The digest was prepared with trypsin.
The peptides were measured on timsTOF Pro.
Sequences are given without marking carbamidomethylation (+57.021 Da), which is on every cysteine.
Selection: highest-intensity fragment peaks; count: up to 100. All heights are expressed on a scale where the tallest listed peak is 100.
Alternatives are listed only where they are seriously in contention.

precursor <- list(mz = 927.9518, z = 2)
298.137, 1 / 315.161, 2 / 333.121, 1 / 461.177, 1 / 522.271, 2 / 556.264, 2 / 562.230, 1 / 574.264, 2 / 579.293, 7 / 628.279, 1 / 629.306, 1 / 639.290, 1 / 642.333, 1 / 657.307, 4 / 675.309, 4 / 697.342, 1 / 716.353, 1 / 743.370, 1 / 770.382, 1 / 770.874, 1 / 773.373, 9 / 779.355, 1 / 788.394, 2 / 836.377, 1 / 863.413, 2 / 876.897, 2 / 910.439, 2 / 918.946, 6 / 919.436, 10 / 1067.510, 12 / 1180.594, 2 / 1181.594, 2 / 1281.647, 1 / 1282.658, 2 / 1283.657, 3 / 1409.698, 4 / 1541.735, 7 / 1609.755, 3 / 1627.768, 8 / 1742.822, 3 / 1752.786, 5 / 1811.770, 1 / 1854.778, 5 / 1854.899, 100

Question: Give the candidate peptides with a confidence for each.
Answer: INSMQTIFFGHGPMFK - 0.99

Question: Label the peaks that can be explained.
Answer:
* 522.27 = y(4)
* 579.29 = y(5)
* 716.35 = y(6)
* 773.37 = y(7)
* 1067.51 = y(9)
* 1180.59 = y(10)
* 1281.65 = y(11)
* 1409.70 = y(12)
* 770.87 = y(13)++
* 1627.77 = y(14)
* 574.26 = b(5)
* 675.31 = b(6)
* 788.39 = b(7)
* 1609.76 = y(14)-H2O
* 298.14 = b(3)-NH3
* 657.31 = b(6)-H2O
* 770.38 = b(7)-H2O
* 918.95 = parent-H2O++
* 919.44 = parent-NH3++
* 1854.90 = parent
* 333.12 = int. NSM
* 461.18 = int. NSMQ
* 1181.59 = y(10) iso1
* 1282.66 = y(11) iso1

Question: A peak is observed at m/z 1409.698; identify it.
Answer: m/z 1409.698 is identified as y(12), representing the last 12 residues (QTIFFGHGPMFK), charge 1+.

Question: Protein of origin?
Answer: Ectonucleotide pyrophosphatase/phosphodiesterase 2 (ENPP2, A0A674B891, Salmo trutta), residues 489 to 504.